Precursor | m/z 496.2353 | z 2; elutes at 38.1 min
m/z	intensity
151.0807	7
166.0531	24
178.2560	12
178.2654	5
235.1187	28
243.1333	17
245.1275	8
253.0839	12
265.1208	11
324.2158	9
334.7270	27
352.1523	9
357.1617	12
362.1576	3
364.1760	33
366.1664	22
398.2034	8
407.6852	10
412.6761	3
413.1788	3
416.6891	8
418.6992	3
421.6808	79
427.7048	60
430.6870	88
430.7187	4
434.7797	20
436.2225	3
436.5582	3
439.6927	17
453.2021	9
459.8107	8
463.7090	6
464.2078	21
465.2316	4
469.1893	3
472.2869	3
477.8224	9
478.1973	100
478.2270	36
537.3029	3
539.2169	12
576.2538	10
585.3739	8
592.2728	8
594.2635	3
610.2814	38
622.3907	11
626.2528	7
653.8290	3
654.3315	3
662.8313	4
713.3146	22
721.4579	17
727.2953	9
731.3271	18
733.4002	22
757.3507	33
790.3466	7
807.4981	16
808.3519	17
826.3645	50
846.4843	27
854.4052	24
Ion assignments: 398.20 -> y3 +HEL; 610.28 -> y5 +PD; 757.35 -> y6 +F; 854.41 -> y7 +P; 427.70 -> y7^2; 235.12 -> b2 +HP; 594.26 -> b5 +FPD; 731.33 -> b6 +H; 366.17 -> b6^2; 430.69 -> b7^2 +E; 243.13 -> y2-H2O; 592.27 -> y5-H2O; 418.70 -> y7-H2O^2; 364.18 -> b3-H2O; 576.25 -> b5-H2O; 713.31 -> b6-H2O; 357.16 -> b6-H2O^2; 421.68 -> b7-H2O^2; 245.13 -> int PF
Peptide call: HPFPDHEL
Probability: 99%
Runners-up: none close
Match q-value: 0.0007; From protein: Active breakpoint cluster region-related protein (ABR, Q12979); Position in protein: 370-377; Precursor neutral mass: 990.456 Da

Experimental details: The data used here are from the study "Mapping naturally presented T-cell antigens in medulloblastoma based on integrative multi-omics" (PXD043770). The origin of the sample is Homo sapiens. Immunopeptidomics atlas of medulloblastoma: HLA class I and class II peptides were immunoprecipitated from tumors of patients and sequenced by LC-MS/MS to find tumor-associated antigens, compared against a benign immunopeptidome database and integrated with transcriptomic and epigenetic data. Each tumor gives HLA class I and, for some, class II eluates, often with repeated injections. The sample: material: brain tumor tissue; clinical group: medulloblastoma; extract: HLA class I immunoprecipitation (W6/32). Undigested sample; no protease applied. Note that the data were acquired on Orbitrap Fusion Lumos with CID fragmentation.